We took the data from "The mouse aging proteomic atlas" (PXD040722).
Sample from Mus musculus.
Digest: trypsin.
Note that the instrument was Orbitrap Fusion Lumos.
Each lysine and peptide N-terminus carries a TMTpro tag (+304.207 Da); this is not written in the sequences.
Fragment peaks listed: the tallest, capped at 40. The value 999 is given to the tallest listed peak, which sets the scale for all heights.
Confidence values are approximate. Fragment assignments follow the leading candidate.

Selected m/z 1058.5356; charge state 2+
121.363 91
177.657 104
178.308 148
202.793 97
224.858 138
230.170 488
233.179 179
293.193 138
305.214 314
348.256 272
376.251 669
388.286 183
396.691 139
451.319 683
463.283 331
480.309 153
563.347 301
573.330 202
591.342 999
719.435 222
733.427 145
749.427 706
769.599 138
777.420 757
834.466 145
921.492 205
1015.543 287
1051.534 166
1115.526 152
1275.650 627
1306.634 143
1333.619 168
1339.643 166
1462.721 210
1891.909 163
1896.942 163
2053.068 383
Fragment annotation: 451.32 [y1 +K], 1339.64 [y9], 376.25 [b1 +A], 463.28 [b2 +S], 591.34 [b3 +Q], 777.42 [b4 +W], 719.44 [y4-64], 834.47 [y5-64], 921.49 [y6-64], 1275.65 [y9-64], 573.33 [b3-18], 348.26 [a1], 563.35 [a3], 749.43 [a4], 305.21 [whole tag]
Proposed sequence: ASQWPQESDM[+15.9949]GQK
Estimated confidence: very strong, 99%
Theoretical neutral mass: 2115.0552 Da
Precursor error: +0.7 ppm
Intensity explained: 62%
Backbone bonds with an ion: 5 of 12
Protein's organism: Mus musculus
Measured neutral mass: 2115.057 Da
Order taken from the database: P5-Q12